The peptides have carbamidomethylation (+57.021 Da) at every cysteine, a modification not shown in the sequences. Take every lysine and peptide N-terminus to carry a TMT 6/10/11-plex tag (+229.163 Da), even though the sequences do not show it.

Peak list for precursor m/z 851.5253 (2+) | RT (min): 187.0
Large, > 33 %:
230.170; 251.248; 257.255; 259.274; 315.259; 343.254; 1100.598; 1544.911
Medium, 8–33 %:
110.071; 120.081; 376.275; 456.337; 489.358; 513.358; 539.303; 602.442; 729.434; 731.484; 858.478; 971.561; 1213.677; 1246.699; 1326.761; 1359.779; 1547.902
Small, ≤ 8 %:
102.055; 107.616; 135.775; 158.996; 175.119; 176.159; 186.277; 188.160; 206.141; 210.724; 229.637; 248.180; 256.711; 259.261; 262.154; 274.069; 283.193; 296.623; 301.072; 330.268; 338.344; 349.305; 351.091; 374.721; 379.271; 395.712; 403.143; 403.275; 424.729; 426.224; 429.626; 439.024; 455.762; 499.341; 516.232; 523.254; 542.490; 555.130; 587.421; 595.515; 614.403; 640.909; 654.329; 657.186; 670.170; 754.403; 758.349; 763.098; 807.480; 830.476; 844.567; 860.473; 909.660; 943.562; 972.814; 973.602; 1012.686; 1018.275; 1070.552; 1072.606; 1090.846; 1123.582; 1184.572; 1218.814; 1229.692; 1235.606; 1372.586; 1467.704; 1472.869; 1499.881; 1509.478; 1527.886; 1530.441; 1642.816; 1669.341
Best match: LIGTDELELLK
P(correct): 99%
Modifications: only the fixed ones; Mass error: +1.8 ppm; Source protein: Uncharacterized protein (MGAL_10B005902, A0A8B6GYD3); Precursor neutral mass: 1701.036 Da
Explained peaks: tag ion 230.170; b1 343.254; b8 1100.598; a1 315.259; b6 858.478; y1 376.275; b2 456.337; y3 602.442; b5 729.434; b7 971.561; b9 1213.677; y9 1246.699; y10 1359.779; y2 489.358; y4 731.484; b3 513.358; b10 1326.761; y6 973.602; y5 844.567; a6 830.476; a8 1072.606; b4 614.403; y9-NH3 1229.692; internal-GTDE 403.143; E immonium 102.055; a7 943.562

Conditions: Biological source: Mytilus galloprovincialis. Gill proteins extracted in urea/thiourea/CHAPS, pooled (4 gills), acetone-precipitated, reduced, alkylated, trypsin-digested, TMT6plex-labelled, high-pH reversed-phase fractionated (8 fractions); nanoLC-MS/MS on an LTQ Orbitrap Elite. Conditions of this sample: run type: fraction series; material: gills; mixed conditions: control, solvent control (acetone) and TDCPP 10 µg/L at 7 and 28 days; extract: high pH reversed-phase peptide fraction; fraction: fraction 4. Proteolytic enzyme: trypsin. Tandem mass spectra were obtained on LTQ Orbitrap Elite.